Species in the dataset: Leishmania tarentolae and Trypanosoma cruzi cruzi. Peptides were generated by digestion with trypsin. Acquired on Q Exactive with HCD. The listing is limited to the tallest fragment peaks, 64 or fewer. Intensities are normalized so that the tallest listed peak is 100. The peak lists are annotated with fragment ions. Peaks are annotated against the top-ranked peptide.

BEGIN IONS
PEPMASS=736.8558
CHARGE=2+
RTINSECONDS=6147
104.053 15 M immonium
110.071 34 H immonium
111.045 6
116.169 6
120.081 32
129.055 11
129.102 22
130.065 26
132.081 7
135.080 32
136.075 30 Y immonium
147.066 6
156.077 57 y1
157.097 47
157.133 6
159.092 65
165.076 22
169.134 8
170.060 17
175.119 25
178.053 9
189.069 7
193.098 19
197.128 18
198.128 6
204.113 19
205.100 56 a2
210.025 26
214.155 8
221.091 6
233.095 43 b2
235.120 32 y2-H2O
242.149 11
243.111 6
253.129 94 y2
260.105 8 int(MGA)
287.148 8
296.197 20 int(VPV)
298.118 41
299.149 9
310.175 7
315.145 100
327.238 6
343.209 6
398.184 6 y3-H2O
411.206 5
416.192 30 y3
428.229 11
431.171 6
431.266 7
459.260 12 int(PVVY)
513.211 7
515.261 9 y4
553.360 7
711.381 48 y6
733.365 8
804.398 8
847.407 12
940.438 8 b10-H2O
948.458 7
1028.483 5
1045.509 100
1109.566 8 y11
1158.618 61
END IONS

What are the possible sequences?
TMMGANGVPVVYPH [0.99]
Probable co-eluting peptide: WQIPTSMGTQPAR [z=2] - 175.119: y1; 315.145: b2; 343.209: y3; 428.229: b3; 847.407: y8; 948.458: y9; 1045.509: y10